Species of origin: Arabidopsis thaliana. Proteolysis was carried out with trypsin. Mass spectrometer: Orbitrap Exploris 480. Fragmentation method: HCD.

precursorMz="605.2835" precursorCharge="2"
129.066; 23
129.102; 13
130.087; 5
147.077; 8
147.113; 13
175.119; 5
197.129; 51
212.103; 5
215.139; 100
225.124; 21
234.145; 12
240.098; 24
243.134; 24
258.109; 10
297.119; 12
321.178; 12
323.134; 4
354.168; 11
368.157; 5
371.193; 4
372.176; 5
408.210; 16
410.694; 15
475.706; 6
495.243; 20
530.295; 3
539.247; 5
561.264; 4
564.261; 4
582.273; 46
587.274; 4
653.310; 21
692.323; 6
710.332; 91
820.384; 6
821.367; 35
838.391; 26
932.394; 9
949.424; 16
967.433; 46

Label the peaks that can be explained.
147.113 (y1) | 234.145 (y2) | 321.178 (y3) | 408.210 (y4) | 495.243 (y5) | 582.273 (y6) | 653.310 (y7) | 710.332 (y8) | 838.391 (y9) | 967.433 (y10) | 243.134 (b2) | 372.176 (b3) | 129.102 (y1-H2O) | 130.087 (y1-NH3) | 564.261 (y6-H2O) | 692.323 (y8-H2O) | 820.384 (y9-H2O) | 821.367 (y9-NH3) | 410.694 (y9-H2O^2+) | 949.424 (y10-H2O) | 475.706 (y10-NH3^2+) | 225.124 (b2-H2O) | 354.168 (b3-H2O) | 539.247 (b5-H2O) | 215.139 (a2) | 129.066 (GA internal) | 240.098 (EQ-H2O internal) | 258.109 (EQ internal) | 371.193 (IEQ internal)

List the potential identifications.
EIEQGASSSSSK
P(correct): 99%

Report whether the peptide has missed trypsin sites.
Missed cleavages: none.

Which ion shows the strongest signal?
The peak at m/z 215.139 is assigned to a2, which represents the first 2 residues (EI), charge 1+, minus CO.